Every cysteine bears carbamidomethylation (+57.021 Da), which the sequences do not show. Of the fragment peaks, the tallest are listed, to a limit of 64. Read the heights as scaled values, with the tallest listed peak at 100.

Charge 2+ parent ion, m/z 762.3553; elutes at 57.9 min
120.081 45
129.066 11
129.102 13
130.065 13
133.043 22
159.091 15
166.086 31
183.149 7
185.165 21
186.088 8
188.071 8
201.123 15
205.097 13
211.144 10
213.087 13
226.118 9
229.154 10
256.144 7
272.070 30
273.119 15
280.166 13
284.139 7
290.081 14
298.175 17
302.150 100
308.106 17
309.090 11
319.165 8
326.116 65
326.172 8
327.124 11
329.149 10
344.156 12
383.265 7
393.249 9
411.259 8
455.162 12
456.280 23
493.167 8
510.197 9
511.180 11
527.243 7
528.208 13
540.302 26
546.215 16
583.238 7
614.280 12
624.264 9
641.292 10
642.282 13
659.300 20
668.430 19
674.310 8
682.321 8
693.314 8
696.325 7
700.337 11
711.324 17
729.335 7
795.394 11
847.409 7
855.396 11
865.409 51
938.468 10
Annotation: imm. F (120.08); imm. C(cam) (133.04); y1 (166.09); b3 (273.12); int PLS-H2O (280.17); int PLS (298.18); y2-H2O (308.11); y2 (326.12); int DLP (326.17); b4 (344.16); int LPLS (411.26); y3 (455.16); b6-H2O (528.21); int PLSIE (540.30); b6 (546.22); b7-H2O (641.29); b7 (659.30); int PLSIEC (700.34); y7-H2O (847.41); y7 (865.41)
ID: SANASDLPLSIECF
Confidence: 0.99
Modifications: only the fixed ones
Chemical formula: C65H102N16O24S
Theoretical neutral mass: 1522.6974 Da
Backbone bonds with an ion: 7 of 13
Protein match: Heat shock 70 kDa protein 4 (HSPA4, P34932)
Position in protein: 278-291
Organism: Homo sapiens
Observed mass: 1522.696 Da

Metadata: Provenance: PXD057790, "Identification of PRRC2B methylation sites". Sampled organism(s): Homo sapiens. Experimental condition: strain: HEK 293T; extract: chymotrypsin digest. Digestion of the proteins employed chymotrypsin. Measured on Q Exactive (HCD).